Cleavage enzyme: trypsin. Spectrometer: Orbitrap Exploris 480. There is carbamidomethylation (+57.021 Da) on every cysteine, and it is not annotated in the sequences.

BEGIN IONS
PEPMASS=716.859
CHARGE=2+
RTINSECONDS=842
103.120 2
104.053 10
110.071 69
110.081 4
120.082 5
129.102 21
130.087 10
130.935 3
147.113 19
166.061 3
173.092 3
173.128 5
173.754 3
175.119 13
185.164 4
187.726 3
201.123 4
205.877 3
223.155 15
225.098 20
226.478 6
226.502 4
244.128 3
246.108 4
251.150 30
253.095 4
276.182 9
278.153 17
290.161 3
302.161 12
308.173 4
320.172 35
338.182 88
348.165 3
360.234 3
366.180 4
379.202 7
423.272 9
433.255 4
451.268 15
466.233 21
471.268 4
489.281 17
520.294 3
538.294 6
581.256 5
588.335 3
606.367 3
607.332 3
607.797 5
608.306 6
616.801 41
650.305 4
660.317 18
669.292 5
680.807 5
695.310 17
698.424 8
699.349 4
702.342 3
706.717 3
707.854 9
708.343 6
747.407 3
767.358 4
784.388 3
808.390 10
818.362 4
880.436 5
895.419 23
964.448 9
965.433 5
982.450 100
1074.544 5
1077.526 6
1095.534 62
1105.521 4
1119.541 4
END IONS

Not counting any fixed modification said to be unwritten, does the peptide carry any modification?
No, nothing to report.

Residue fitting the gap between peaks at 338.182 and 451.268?
The residue mass of leucine or isoleucine (L/I) is 113.084, which matches the gap of 113.086.

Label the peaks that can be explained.
104.05 immonium M
110.07 immonium H
129.10 y1-H2O
130.09 y1-NH3
147.11 y1
173.13 a2
201.12 b2
223.16 internal-HL-CO
225.10 internal-SH
251.15 internal-HL
278.15 y2
320.17 b3-H2O
338.18 b3
379.20 y3
423.27 a4
433.26 b4-H2O
451.27 b4
466.23 y4
538.29 b5
581.26 y5
607.80 y11-H2O^2+
616.80 y11^2+
660.32 y12^2+
695.31 y6
707.85 parent-H2O^2+
708.34 parent-NH3^2+
808.39 y7
895.42 y8
964.45 y9-H2O
965.43 y9-NH3
982.45 y9
1077.53 y10-H2O
1095.53 y10

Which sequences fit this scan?
#1 LSHLSSLNDSTMK 99%

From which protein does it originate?
Protein DIA2 (DIA2, Q08496), residues 624 to 636.

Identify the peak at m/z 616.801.
The ion at m/z 616.801 is y11^2+, corresponding to the last 11 residues (HLSSLNDSTMK), charge 2+.

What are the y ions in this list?
y1, y2, y3, y4, y5, y6, y7, y8, y9, y10, y11 and y12.

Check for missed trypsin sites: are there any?
Missed sites: 0.